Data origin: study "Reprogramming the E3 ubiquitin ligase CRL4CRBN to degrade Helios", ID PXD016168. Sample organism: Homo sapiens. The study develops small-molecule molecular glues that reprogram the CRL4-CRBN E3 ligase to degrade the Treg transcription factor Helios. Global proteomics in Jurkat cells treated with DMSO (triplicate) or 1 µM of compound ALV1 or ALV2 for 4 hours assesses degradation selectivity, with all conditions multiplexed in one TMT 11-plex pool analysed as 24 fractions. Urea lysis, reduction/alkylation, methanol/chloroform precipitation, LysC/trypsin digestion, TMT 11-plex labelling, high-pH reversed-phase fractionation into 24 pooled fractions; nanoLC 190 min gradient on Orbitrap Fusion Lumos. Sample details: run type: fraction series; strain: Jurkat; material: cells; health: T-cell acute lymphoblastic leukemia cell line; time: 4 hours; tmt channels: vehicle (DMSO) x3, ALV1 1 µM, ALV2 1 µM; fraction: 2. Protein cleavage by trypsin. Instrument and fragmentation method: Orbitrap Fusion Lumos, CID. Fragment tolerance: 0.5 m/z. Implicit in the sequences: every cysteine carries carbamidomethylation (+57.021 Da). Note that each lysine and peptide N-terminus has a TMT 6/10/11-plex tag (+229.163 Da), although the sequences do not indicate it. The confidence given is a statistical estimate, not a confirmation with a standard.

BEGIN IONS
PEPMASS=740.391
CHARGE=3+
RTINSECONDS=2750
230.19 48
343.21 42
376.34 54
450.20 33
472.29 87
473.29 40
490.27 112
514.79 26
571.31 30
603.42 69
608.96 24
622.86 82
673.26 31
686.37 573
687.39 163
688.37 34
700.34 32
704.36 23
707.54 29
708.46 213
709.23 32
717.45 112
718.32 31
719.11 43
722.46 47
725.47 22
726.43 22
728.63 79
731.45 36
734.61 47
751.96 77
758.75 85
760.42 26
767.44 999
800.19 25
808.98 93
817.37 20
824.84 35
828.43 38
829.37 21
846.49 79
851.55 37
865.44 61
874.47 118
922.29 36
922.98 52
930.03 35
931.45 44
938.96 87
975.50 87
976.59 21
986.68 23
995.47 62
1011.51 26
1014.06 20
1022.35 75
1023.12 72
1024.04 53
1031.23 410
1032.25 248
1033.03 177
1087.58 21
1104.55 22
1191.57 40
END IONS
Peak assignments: 376.34 = y1, 490.27 = y2, 603.42 = y3, 717.45 = y4, 846.49 = y5, 975.50 = y6, 1104.55 = y7, 1191.57 = y8, 767.44 = y11^2, 824.84 = y12^2, 874.47 = y13^2, 938.96 = y14^2, 343.21 = b1, 472.29 = b2, 571.31 = b3, 686.37 = b4, 514.79 = b7^2, 622.86 = b9^2, 751.96 = b11^2, 808.98 = b12^2, 828.43 = y5-H2O, 725.47 = b5-H2O, 1011.51 = b7-NH3, 718.32 = y4 isotope, 829.37 = y5-H2O isotope, 976.59 = y6 isotope
Possible identities:
1) LEVN(deam)GRESEEENLNK | confident
Modified residues: deamidation on N4 | Molecular formula: C87[13C]8H157N23[15N]2O35 | Backbone bonds with an ion: 12 of 14 | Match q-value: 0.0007 | Organism: Homo sapiens | Order taken from the database: G5-E7